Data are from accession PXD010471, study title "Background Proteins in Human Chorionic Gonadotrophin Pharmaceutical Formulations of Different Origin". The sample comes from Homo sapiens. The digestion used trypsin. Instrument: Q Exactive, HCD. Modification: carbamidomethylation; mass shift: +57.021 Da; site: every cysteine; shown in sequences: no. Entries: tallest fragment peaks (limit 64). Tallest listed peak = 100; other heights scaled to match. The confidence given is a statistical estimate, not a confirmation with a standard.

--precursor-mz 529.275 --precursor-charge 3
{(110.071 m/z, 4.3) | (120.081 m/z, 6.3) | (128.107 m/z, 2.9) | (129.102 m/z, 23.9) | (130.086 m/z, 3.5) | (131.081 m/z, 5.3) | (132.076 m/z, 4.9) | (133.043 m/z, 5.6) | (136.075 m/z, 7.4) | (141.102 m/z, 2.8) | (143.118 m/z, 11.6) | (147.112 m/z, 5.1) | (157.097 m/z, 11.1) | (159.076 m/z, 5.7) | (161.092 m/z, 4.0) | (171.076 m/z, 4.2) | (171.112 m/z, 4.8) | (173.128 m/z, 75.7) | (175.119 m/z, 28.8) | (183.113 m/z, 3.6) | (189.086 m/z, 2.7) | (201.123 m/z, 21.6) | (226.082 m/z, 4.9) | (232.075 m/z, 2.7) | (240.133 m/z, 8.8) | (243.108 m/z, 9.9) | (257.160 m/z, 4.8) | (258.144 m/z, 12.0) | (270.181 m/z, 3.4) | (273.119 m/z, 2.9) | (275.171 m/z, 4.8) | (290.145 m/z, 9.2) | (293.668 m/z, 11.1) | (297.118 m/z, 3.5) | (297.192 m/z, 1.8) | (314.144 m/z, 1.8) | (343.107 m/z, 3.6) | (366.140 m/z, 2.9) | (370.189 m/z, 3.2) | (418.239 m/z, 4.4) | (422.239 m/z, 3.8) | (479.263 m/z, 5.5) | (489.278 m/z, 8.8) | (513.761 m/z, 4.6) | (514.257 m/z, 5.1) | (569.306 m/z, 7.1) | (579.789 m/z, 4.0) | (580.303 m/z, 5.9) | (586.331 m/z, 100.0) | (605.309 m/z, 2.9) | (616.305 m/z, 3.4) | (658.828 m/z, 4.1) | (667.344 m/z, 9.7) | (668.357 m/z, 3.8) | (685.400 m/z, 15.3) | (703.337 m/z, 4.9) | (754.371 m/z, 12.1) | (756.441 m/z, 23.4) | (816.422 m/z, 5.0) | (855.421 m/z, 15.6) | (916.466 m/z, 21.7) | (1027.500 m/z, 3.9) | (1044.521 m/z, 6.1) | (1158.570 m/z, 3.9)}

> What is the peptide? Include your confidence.
1. VGLSANQCAVPAKDR (0.99)

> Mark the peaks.
586.331 -> y5, 173.128 -> internal-LS-CO, 175.119 -> y1, 129.102 -> a2, 756.441 -> y7, 916.466 -> y8, 201.123 -> internal-LS, 685.400 -> y6, 258.144 -> internal-GLS, 143.118 -> internal-GL-CO, 293.668 -> y5++, 157.097 -> b2, 243.108 -> internal-NQ, 290.145 -> y2, 240.133 -> internal-GLS-H2O, 489.278 -> y4, 569.306 -> y5-NH3, 1044.521 -> y9, 159.076 -> internal-SA, 133.043 -> Imm-C(cam), 131.081 -> internal-SA-CO, 514.257 -> y9-NH3++, 171.112 -> internal-GL, 513.761 -> y9-H2O++, 418.239 -> y3, 658.828 -> y12++, 579.789 -> y10++, 1027.500 -> y9-NH3, 1158.570 -> y10, 183.113 -> internal-LS-H2O, 270.181 -> b3, 273.119 -> y2-NH3, 232.075 -> internal-CA, 297.192 -> internal-PAK, 314.144 -> internal-ANQ

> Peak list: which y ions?
y1, y2, y3, y4, y5, y6, y7, y8, y9, y10 and y12.

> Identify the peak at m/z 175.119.
At m/z 175.119 the ion is y1, which denotes the last residue (R), charge 1+.